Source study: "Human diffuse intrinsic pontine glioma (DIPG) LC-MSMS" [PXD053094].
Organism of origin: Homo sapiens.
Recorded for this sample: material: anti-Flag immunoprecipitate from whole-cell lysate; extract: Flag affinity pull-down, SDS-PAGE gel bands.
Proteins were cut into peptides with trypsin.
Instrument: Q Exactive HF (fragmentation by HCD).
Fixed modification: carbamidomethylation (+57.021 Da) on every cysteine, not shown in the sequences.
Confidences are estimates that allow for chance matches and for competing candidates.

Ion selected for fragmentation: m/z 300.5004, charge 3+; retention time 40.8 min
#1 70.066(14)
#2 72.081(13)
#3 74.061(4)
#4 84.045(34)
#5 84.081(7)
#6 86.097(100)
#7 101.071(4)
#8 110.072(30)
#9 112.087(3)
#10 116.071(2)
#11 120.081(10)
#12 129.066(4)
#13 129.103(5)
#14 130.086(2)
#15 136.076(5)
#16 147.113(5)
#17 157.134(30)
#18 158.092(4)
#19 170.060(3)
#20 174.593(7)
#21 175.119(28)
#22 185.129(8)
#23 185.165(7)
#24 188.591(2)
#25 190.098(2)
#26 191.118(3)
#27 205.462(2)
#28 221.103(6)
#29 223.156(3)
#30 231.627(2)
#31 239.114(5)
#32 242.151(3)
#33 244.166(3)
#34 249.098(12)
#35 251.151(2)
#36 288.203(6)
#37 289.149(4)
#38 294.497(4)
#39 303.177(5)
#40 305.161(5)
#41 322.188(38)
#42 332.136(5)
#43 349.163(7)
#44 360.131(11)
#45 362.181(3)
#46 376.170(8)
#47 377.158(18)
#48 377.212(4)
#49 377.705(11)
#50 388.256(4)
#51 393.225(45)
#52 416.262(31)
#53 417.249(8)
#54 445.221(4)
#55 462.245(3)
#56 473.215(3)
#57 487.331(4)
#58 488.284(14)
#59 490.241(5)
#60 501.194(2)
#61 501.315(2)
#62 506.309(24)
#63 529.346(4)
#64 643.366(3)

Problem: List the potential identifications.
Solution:
- QQHLAFR	firm, 99%

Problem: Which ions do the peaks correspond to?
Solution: 175.12 is y1+, 322.19 is y2+, 393.23 is y3+, 506.31 is y4+, 643.37 is y5+, 158.09 is y1-NH3+, 305.16 is y2-NH3+, 377.71 is y6-NH3++, 239.11 is b2-H2O+, 376.17 is b3-H2O+, 377.16 is b3-NH3+, 188.59 is b3-H2O++, 490.24 is b4-NH3+, 101.07 is a1+, 294.50 is parent-H2O+++, 157.13 is int LA-CO, 185.13 is int LA, 223.16 is int HL-CO, 251.15 is int HL, 84.05 is imm. Q-NH3, 86.10 is imm. L/I, 110.07 is imm. H, 112.09 is imm. R-NH3, 120.08 is imm. F

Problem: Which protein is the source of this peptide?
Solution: Pre-rRNA-processing protein TSR1 homolog (TSR1, Q2NL82), residues 241 to 247.

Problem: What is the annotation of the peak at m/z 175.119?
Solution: Ion y1+ is the peak at m/z 175.119: the last residue (R), charge 1+.

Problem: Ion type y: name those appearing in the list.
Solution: y1, y2, y3, y4 and y5.

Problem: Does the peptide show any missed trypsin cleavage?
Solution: No site was missed.